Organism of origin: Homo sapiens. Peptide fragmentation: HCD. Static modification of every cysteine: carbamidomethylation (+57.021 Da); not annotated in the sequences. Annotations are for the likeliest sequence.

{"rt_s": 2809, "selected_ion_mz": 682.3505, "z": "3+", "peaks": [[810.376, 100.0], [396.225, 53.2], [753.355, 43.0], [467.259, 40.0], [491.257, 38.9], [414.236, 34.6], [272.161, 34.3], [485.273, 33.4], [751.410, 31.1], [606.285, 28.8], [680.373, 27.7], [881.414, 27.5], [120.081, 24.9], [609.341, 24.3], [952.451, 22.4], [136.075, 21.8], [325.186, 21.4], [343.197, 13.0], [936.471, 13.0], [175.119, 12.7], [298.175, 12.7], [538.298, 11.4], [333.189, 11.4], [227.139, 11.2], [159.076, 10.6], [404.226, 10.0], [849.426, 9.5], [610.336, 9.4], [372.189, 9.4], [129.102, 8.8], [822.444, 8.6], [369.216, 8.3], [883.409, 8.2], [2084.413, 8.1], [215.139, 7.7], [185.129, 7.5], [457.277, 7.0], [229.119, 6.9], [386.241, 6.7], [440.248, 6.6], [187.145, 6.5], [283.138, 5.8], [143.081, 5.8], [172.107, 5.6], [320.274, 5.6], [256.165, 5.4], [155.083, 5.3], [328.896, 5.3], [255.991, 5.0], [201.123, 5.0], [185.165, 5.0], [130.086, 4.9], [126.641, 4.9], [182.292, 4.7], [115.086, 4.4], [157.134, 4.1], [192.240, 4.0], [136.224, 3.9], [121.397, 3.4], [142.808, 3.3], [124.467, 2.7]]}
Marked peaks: y(8) = 810.376, b(5)-18 = 396.225, y(7) = 753.355, b(6)-18 = 467.259, y(5) = 491.257, b(5) = 414.236, b(3) = 272.161, b(6) = 485.273, y(6) = 606.285, y(9) = 881.414, immonium F = 120.081, y(10) = 952.451, b(4)-18 = 325.186, b(4) = 343.197, y(1) = 175.119, y(3) = 333.189, b(2) = 159.076, y(4) = 404.226, internal AL = 185.129, a(6) = 457.277, a(5) = 386.241, internal AA = 143.081, internal ALA = 256.165, internal PG = 155.083, internal AA-28 = 115.086, internal AL-28 = 157.134
Call: SALAAAPGIGAAAAAAGFDSASAR
Assignment confidence: confident, 99%
PTMs: none | Elemental formula: C87H141N27O30 | Mass error: -2.0 ppm | Order not shown by the fragments: S1-A2, P7-A14, S22-A23